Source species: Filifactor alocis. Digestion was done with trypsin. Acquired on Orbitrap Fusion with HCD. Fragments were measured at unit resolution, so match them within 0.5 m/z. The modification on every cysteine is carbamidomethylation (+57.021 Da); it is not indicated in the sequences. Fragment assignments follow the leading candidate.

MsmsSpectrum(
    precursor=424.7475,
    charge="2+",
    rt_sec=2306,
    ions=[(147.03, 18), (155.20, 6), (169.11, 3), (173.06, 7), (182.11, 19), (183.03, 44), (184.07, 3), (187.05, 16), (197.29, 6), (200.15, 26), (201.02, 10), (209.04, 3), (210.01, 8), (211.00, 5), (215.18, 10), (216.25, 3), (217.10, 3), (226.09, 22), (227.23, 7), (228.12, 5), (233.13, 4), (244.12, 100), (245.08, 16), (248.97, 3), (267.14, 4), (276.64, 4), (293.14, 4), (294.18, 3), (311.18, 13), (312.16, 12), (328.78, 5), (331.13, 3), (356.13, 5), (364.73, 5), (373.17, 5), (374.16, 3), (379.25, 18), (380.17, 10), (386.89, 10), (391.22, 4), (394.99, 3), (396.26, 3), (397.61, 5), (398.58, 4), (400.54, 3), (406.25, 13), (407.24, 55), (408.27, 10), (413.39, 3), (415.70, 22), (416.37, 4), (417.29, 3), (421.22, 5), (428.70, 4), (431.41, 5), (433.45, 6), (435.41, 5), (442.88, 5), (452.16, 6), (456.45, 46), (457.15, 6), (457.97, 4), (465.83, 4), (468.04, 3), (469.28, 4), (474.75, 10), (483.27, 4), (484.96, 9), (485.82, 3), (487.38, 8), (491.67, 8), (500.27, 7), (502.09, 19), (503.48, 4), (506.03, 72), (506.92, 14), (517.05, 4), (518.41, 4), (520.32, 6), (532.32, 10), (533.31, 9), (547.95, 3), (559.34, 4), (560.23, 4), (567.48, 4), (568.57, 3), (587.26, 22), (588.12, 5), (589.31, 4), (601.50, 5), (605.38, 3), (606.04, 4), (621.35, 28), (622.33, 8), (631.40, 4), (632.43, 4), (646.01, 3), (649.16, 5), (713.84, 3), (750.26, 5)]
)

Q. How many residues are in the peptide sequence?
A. It has 7 residues.

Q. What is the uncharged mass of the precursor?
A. The value is 847.480 Da, the product of (m/z − 1.00728) and 2.

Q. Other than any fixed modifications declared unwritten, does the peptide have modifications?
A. No modification to report.

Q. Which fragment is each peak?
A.
147.03 → y1
244.12 → y2
407.24 → y3
520.32 → y4
621.35 → y5
605.38 → b5
226.09 → y2-H2O
210.01 → b2-H2O
587.26 → b5-H2O
200.15 → a2
311.18 → b3-H2O or y5++
415.70 → precursor-H2O++
408.27 → y3 isotope
588.12 → b5-H2O isotope
622.33 → y5 isotope

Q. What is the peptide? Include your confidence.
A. QVTIYPK
Confidence in the match: secure
Lower-ranked matches: none in contention

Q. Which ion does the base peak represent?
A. At m/z 244.12 the ion is y2, which denotes the last 2 residues (PK), charge 1+.

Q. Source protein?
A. Copper amine oxidase domain protein (HMPREF0389_01225, D6GSY8), residues 701 to 707.

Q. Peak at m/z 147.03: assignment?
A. The peak at m/z 147.03 comes from y1, that is, the last residue (K), charge 1+.

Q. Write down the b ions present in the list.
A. b5.